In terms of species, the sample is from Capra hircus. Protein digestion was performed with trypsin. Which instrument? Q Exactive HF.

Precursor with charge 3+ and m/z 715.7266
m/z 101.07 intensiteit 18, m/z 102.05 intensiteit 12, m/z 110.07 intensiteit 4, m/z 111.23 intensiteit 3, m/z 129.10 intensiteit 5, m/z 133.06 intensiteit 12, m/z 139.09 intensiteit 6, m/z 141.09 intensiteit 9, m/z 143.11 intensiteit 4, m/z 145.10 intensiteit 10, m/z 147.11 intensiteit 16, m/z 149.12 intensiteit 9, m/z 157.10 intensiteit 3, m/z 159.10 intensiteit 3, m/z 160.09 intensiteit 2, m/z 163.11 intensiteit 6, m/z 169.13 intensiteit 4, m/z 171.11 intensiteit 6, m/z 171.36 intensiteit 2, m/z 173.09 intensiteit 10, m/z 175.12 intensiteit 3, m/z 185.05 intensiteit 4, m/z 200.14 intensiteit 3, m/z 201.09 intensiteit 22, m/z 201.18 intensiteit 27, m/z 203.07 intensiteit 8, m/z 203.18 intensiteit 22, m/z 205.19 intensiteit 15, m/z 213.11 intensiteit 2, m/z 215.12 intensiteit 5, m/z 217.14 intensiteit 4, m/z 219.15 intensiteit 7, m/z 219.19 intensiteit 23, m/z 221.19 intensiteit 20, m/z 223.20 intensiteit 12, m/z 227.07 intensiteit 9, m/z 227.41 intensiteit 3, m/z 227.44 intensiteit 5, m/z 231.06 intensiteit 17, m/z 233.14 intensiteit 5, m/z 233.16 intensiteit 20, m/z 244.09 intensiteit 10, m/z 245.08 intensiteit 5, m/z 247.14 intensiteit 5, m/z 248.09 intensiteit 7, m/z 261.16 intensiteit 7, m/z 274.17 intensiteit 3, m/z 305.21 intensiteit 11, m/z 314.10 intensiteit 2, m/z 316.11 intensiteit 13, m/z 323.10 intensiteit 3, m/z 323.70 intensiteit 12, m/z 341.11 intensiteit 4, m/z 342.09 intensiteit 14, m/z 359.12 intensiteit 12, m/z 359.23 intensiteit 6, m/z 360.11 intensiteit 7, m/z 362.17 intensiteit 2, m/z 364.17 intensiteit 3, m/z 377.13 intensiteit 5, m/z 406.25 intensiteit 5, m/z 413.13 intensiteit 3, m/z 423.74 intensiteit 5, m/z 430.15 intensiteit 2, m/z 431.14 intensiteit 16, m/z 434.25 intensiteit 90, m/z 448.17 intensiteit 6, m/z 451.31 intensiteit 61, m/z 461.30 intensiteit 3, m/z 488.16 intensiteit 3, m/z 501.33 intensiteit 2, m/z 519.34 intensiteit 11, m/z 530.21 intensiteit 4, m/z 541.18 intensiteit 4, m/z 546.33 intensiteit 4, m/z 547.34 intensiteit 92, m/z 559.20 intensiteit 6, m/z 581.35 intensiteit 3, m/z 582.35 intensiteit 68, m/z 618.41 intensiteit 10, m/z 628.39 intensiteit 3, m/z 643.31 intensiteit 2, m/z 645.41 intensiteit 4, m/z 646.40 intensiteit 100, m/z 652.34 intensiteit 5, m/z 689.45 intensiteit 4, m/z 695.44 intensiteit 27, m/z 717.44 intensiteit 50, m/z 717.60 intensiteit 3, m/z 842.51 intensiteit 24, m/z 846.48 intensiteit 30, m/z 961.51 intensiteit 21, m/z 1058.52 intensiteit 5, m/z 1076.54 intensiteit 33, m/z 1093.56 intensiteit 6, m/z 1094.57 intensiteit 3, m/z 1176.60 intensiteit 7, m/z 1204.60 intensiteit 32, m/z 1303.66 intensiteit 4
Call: [iTRAQ8plex]-EIVAEDDQVFLMK[iTRAQ8plex]
Est. probability: 0.99
Lower-ranked matches: none found
Formula: C82[13C]14H157N21[15N]2O29S
Calculated mass: 2144.1649 Da
Bonds covered: 12 of 12
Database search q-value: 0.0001
Precursor neutral mass: 2144.158 Da
What each peak is: imm(Q) = 101.07, imm(E) = 102.05, internal VA = 171.11, internal AE-28 = 173.09, internal AE = 201.09, internal DD-28 = 203.07, internal VF-28 = 219.15, internal ED-18 = 227.07, internal DD = 231.06, internal FL-28 = 233.16, internal DQ = 244.09, internal ED = 245.08, internal VF = 247.14, internal FL = 261.16, internal AED = 316.11, internal DDQ = 359.12, a1 = 406.25, internal AEDD = 431.14, b1 = 434.25, y1 = 451.31, internal EDDQ = 488.16, a2 = 519.34, b2 = 547.34, y2 = 582.35, a3 = 618.41, b3-18 = 628.39, b3 = 646.40, y3 = 695.44, b4 = 717.44, y4 = 842.51, b5 = 846.48, b6 = 961.51, b7-18 = 1058.52, b7 = 1076.54, a8 = 1176.60, b8 = 1204.60, b9 = 1303.66